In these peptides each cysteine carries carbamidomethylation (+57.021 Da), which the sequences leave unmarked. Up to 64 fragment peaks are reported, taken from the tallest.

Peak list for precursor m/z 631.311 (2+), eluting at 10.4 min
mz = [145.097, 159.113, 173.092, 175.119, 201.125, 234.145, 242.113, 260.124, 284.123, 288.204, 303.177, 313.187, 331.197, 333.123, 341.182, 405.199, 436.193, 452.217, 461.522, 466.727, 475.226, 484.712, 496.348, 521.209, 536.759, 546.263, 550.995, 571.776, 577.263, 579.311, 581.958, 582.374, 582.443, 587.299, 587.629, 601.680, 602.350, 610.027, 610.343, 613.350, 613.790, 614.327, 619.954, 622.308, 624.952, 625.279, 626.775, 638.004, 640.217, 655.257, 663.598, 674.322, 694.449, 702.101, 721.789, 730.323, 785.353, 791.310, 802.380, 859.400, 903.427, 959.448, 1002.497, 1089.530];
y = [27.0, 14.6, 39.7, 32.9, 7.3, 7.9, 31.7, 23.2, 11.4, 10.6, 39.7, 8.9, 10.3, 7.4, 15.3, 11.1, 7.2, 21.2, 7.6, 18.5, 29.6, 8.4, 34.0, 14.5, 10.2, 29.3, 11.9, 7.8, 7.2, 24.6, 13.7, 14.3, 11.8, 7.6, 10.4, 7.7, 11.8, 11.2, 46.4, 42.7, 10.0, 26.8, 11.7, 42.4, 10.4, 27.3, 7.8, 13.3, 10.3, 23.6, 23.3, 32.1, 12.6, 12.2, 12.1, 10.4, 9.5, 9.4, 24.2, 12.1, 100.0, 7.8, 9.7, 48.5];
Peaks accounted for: 145.097 (a2), 173.092 (b2), 175.119 (y1), 201.125 (int VT), 242.113 (b3-18), 260.124 (b3), 303.177 (y2), 341.182 (b4-18), 452.217 (y8^2), 475.226 (y4), 536.759 (y10-17^2), 546.263 (y5), 571.776 (y11-18^2), 622.308 (parent-18^2), 674.322 (y6), 785.353 (y7-17), 802.380 (y7), 903.427 (y8), 959.448 (b10), 1002.497 (y9), 1089.530 (y10)
Top candidate: TASVTQQAGDQR (confidence 0.99)
Source protein: Uncharacterized protein (TGME49_212140, S8F060) | Location: 1500-1511 | Taxon: Toxoplasma gondii

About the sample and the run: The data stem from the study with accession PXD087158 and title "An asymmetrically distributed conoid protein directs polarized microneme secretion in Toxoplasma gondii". Source organism: Toxoplasma gondii ME49. Proximity-labelling proteomics in Toxoplasma gondii to map protein neighbourhoods of the inner conoid. CF5-TurboID samples were compared with cytosolic TurboID controls, and N- and C-terminal ICAT TurboID fusions were compared with matching controls, with two to three biological replicates each. Conditions of this sample: extract: streptavidin enrichment of biotinylated proteins, in-gel tryptic digest. The protease used was trypsin.